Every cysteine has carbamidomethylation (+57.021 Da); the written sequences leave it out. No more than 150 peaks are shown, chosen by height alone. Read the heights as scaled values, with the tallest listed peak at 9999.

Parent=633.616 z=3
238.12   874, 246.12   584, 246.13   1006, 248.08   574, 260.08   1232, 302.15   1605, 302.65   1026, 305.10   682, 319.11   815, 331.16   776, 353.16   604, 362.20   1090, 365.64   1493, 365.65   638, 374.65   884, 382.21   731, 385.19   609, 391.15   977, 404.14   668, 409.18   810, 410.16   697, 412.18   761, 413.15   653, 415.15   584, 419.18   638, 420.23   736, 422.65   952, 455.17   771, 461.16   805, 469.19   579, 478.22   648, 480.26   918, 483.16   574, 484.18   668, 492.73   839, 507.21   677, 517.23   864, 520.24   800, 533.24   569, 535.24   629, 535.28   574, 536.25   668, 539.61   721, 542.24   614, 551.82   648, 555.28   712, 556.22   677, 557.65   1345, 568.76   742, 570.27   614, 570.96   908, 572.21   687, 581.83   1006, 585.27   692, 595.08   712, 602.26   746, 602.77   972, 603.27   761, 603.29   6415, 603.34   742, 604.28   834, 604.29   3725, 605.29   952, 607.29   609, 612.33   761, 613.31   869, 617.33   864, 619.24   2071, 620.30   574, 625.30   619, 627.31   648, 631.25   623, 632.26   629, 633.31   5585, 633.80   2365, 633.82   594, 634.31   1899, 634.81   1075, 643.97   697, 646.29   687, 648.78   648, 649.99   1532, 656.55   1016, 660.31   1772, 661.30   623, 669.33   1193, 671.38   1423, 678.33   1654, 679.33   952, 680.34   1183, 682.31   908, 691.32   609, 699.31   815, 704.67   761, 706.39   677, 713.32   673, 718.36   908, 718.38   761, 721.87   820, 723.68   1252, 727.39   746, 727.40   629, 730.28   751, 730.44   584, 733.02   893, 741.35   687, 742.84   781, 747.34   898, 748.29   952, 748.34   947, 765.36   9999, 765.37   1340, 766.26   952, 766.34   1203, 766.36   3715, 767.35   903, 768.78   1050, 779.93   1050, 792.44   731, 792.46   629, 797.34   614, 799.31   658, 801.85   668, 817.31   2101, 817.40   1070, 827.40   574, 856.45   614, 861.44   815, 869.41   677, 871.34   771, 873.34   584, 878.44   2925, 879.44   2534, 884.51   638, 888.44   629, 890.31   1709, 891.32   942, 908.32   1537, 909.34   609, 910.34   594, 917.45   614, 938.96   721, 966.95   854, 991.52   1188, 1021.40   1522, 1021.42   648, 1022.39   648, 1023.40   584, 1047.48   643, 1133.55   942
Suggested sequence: SCAAAGTECLISGW[Oxidation]GNTK
Estimated confidence: 35%
Runners-up: another sequence or form 65%
Annotated peaks: y5-H2O(2+) = 302.15; y5-H2O(2+)+i = 302.65; b3 = 319.11; y6-NH3(2+) = 331.16; y3 = 362.20; y5-H2O = 603.29; y5-NH3 = 604.28; b7 = 619.24; y6-H2O = 660.31; y6-NH3 = 661.30; y6 = 678.33; y6+i = 679.33; y12-H2O(2+) = 682.31; y12(2+) = 691.32; b8-H2O = 730.28; y7-H2O = 747.34; b8 = 748.29; y7 = 765.36; y16-H2O(2+) = 817.40; y8 = 878.44; y8+i = 879.44; b9-H2O = 890.31; b9-H2O+i = 891.32; b9 = 908.32; y9 = 991.52; b10 = 1021.40; y10-H2O = 1133.55

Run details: The sample was taken from Candidatus Lokiarchaeum ossiferum. The digestion used trypsin. Note that the instrument was timsTOF HT.